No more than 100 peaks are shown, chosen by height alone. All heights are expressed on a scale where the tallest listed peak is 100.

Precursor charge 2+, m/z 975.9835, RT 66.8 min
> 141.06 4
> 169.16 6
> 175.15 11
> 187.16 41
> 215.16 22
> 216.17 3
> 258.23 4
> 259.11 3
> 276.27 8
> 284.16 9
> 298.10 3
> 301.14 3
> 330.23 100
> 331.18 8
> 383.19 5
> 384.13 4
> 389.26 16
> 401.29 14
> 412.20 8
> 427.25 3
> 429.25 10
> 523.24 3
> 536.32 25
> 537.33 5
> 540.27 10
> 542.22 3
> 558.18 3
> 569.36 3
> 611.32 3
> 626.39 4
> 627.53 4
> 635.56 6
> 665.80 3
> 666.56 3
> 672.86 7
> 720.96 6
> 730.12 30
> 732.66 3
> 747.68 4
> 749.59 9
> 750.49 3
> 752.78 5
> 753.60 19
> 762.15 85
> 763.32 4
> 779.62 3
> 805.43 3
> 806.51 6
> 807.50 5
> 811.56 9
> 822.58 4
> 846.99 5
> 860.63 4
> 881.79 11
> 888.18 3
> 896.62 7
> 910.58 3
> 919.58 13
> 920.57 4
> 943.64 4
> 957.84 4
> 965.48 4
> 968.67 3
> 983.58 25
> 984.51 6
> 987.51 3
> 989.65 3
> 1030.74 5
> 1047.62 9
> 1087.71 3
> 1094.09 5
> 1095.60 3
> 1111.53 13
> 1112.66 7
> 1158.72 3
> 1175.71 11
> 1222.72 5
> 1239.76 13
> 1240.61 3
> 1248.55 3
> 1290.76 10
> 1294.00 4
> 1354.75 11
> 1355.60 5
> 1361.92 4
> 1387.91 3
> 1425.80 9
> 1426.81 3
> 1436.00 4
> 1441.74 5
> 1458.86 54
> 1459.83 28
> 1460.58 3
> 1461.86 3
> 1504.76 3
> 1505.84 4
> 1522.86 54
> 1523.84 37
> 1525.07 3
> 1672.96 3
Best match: TLDVPADQQSM[Oxidation]NVFLTR - confident
Chemical formula: C83H135N23O29S
Monoisotopic mass: 1949.9517 Da
Intensity explained: 59%
Cleavages seen: 15 of 16
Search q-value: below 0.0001
Organism: Toxoplasma gondii
Residues the ladder does not order: T1-L2
Peak assignments:
175.15  y(1)
187.16  a(2)
215.16  b(2)
258.23  y(2)-H2O
276.27  y(2)
330.23  b(3)
389.26  y(3)
401.29  a(4)
412.20  b(4)-NH3
429.25  b(4)
536.32  y(4)
537.33  y(4) isotope
569.36  a(6)
635.56  y(5)
749.59  y(6)
750.49  y(6) isotope
762.15  y(13)^2
811.56  y(14)^2
822.58  b(8)-H2O
896.62  y(7)
965.48  y(8)-H2O
983.58  y(8)
984.51  y(8) isotope
1111.53  y(9)
1112.66  y(9) isotope
1222.72  y(10)-NH3
1239.76  y(10)
1240.61  y(10) isotope
1354.75  y(11)
1355.60  y(11) isotope
1425.80  y(12)
1426.81  y(12) isotope
1504.76  y(13)-H2O
1505.84  y(13)-NH3
1522.86  y(13)
1523.84  y(13) isotope

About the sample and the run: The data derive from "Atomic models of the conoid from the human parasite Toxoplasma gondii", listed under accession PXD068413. The sample derives from Toxoplasma gondii. Cleavage enzyme: trypsin. Recorded on Orbitrap Eclipse. Fragment masses are of low resolution, good to about 0.5 m/z.